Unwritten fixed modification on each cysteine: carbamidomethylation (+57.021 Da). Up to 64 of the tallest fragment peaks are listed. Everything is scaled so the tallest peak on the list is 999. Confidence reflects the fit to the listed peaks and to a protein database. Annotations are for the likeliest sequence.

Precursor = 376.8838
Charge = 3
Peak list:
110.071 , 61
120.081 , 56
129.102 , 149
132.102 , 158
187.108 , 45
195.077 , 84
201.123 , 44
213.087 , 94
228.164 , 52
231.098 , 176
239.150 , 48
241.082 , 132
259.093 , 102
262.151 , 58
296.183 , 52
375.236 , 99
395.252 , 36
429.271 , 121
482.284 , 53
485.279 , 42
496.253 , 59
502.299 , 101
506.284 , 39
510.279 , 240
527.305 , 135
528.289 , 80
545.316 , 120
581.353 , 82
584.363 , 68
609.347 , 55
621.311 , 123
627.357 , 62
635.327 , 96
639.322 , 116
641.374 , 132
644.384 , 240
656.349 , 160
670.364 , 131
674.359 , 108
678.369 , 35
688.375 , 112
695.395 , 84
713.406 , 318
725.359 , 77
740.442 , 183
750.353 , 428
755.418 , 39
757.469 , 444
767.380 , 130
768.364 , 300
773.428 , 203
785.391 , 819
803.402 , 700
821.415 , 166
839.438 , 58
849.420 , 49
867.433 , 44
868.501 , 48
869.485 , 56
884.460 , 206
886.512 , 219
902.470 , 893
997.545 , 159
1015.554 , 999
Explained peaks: y1 +L (132.102), y5 (644.384), y6 +L (757.469), y7 +E (886.512), y8 +E (1015.554), b8 (997.545), y5-NH3 (627.357), y6-NH3 (740.442), y7-H2O (868.501), y7-NH3 (869.485)
Call: LEELRNKNL
P(correct): 50%
Could also be: IEEVRRDVL (prob. 40%)
Precursor neutral mass: 1127.630 Da

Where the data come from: Species sampled: Caenorhabditis elegans. Sample conditions: strain: syp-4::ha(ie29); gfp::cosa-1(meIs8); genotype: HA-tagged SYP-4, GFP-tagged COSA-1; material: meiotic nuclei from germline; time: young adult (48 hours after L1); medium: peptone-enriched nematode growth medium with E. coli OP50; treatment: bait: anti-HA antibody (SYP-4::HA); extract: anti-HA immunoprecipitation, in-gel digestion. Protease used: chymotrypsin.